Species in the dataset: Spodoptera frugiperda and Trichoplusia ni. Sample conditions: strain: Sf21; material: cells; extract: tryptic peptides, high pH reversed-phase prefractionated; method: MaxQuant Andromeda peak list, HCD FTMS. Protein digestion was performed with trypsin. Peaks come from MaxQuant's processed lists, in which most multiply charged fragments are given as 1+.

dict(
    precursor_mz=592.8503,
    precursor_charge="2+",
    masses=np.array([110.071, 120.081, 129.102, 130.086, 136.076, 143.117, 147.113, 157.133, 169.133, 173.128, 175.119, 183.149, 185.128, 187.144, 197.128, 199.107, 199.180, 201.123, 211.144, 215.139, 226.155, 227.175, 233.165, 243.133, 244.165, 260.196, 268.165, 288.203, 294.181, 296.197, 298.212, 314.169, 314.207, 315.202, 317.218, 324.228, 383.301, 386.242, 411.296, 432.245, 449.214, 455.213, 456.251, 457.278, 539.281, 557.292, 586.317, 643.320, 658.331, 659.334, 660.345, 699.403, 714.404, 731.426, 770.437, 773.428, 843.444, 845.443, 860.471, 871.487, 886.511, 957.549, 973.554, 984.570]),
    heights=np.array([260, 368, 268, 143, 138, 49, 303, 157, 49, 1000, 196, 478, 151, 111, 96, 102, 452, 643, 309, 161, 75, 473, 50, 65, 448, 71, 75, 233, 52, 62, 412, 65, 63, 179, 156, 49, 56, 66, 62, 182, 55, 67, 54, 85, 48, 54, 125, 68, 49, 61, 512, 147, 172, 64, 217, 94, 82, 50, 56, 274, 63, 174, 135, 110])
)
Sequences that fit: {"SLLTALEAAAPK": "secure, 99%"}
Modified residues: none; Monoisotopic mass: 1183.6812 Da; Error: +4.1 ppm; Cleavages seen: 10 of 11; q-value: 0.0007
Marked peaks:
173.13,a2
201.12,b2
244.17,y2
147.11,y1
871.49,y9
129.10,y1-18
770.44,y8
315.20,y3
699.40,y7
130.09,y1-17
586.32,y6
984.57,y10
457.28,y5
226.16,y2-18
386.24,y4
314.17,ALE internal
314.21,b3
296.20,b3-18